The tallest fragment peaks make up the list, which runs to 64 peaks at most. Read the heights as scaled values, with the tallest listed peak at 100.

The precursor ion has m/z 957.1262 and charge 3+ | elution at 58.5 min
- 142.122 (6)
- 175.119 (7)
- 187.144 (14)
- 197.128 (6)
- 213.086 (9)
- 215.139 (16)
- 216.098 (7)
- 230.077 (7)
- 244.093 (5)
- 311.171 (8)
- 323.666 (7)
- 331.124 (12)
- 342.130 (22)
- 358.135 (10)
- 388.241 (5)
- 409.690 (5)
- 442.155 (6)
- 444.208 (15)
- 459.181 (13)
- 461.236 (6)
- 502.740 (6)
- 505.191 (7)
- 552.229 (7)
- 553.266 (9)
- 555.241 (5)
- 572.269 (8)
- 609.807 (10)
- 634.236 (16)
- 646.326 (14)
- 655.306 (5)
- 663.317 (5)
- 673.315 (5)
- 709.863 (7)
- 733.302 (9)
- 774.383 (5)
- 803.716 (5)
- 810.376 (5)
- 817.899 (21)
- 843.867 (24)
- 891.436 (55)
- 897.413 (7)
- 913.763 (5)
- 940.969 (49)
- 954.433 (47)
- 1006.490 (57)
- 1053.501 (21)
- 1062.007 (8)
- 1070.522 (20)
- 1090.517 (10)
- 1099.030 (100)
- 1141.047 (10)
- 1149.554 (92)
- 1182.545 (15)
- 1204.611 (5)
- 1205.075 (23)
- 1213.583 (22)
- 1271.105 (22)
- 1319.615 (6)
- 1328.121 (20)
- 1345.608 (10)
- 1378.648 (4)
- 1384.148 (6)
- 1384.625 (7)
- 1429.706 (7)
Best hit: ITNN[Deamidated]QTGQMVFSETVITSVGDEEGRR
Probability: 0.95
Mods: deamidation on N4
Calculated monoisotopic mass: 2868.3560 Da
Precursor error: +0.3 ppm
Explained intensity: 74%
Protein match: Dickkopf-related protein 3 (DKK3, Q9UBP4)
Species: Homo sapiens
Residues whose order the peaks leave open: T14-V15, S18-V19, G20-D21, G24-R25
Marked peaks:
175.12	y1
187.14	a2
197.13	b2-H2O
215.14	b2
216.10	TN internal
230.08	NN[Deamidated] internal
244.09	N[Deamidated]Q internal
311.17	b3-H2O
323.67	y5++
331.12	TNN[Deamidated] internal
358.14	NN[Deamidated]Q internal
388.24	y3
409.69	y7++
444.21	b4
459.18	TNN[Deamidated]Q internal
502.74	y9++
553.27	y10++
555.24	b5-NH3
572.27	b5
609.81	y11++
646.33	y5
655.31	b6-H2O
673.32	b6
709.86	y13++
774.38	y14++
817.90	y15++
891.44	y16++
940.97	y17++
1006.49	y18++
1062.01	y19-NH3++
1070.52	y19++
1090.52	y20-NH3++
1099.03	y20++
1141.05	y21-NH3++
1149.55	y21++
1205.08	y22-NH3++
1213.58	y22++
1271.11	y23++
1319.62	y24-NH3++
1328.12	y24++
1378.65	y25++

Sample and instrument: organism=Homo sapiens. Proteolysis was carried out with trypsin. Fragmentation technique: HCD.